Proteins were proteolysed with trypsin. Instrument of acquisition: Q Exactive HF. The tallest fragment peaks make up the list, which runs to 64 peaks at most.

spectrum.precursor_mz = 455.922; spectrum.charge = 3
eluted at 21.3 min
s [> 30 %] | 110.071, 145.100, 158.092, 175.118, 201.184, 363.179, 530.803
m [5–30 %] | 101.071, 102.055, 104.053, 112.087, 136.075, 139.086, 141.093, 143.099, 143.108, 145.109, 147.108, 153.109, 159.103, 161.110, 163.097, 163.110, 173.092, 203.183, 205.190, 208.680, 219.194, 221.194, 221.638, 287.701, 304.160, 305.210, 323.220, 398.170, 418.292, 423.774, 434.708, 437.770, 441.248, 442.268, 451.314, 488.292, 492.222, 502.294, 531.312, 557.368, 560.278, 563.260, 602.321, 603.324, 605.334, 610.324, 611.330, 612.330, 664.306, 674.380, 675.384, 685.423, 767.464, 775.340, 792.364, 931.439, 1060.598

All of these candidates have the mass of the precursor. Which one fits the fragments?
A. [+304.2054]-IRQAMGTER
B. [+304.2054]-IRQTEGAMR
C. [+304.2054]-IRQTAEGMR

Option C.

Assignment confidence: 99%
What each peak is:
* 101.071 = imm(Q)
* 102.055 = imm(E)
* 104.053 = imm(M)
* 112.087 = imm(R-NH3)
* 158.092 = y1-NH3
* 175.118 = y1
* 287.701 = b2²⁺
* 305.210 = cleaved tag
* 363.179 = y3
* 418.292 = b1
* 437.770 = b5²⁺
* 492.222 = y4
* 502.294 = b6²⁺
* 530.803 = b7²⁺
* 557.368 = b2-NH3
* 563.260 = y5
* 664.306 = y6
* 685.423 = b3-NH3
* 775.340 = y7-NH3
* 792.364 = y7
* 931.439 = y8-NH3
* 1060.598 = b7